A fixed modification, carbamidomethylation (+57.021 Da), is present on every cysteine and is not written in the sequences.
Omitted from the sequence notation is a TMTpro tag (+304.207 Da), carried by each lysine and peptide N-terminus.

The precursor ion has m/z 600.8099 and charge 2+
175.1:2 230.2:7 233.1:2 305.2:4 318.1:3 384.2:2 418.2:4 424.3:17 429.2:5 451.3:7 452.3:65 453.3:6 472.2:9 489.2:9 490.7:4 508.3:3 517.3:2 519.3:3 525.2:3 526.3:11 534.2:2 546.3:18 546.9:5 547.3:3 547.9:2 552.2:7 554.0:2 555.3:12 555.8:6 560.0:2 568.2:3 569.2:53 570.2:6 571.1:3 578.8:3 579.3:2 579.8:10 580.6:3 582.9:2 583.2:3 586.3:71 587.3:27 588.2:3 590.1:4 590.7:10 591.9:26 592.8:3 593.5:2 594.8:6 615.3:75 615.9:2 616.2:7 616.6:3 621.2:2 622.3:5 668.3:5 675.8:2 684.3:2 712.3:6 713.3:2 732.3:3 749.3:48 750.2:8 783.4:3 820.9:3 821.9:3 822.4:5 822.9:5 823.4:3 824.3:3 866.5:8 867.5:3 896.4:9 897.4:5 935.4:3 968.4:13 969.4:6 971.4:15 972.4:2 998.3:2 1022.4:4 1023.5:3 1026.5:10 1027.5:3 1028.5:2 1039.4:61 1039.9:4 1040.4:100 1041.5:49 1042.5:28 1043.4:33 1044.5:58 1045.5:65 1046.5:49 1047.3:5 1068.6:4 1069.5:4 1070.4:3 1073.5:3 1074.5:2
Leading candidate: FYPPGCR
Est. probability: 98%
Modified residues: only the fixed ones; Formula: C49[13C]7H82N12[15N]2O13S; Theoretical neutral mass: 1199.6082 Da; Error: -2.5 ppm; Matched intensity: 35%; Residues the ladder does not order: P4-G5
Identified fragments:
y1+ 175.1
y4+ 489.2
y5+ 586.3
y6+ 749.3
b1+ 452.3
b2+ 615.3
b5+ 866.5
b6+ 1026.5
y2-NH3+ 318.1
y4-NH3+ 472.2
y5-NH3+ 569.2
y6-NH3+ 732.3
a1+ 424.3
a3+ 684.3
precursor-H2O++ 591.9
b1+ M+1 453.3
y5-NH3+ M+1 570.2
y6+ M+1 750.2
b5+ M+1 867.5
b6+ M+1 1027.5

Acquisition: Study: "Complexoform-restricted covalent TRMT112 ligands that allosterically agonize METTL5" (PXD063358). Species: Homo sapiens. Chemical proteomic (activity-based protein profiling) study of bicyclopyrrolidine acrylamide stereoprobes to find proteins they engage stereoselectively in human cancer cells, leading to a TRMT112 ligand that acts only in the METTL5 complex. These runs are fractions of one TMT multiplex from protein-directed ABPP in Ramos cells pretreated with non-alkyne competitors or DMSO and then with stereomatched alkyne probes. Conditions of this sample: strain: Ramos; material: cells; extract: streptavidin enrichment of probe-labelled proteins (protein-directed ABPP); method: TMT multiplex, MS3, Orbitrap; multiplexed conditions: DMSO or competitors FWG-1A, FWG-1B, FWG-2A, FWG-2B (50 µM, 3 h) followed by alkyne probes FWG-3A, FWG-3B, FWG-4A, FWG-4B (10 µM, 1 h); fraction: 09. For digestion, trypsin was used. The experiment used CID for fragmentation. Fragments were measured at unit resolution, so match them within 0.5 m/z.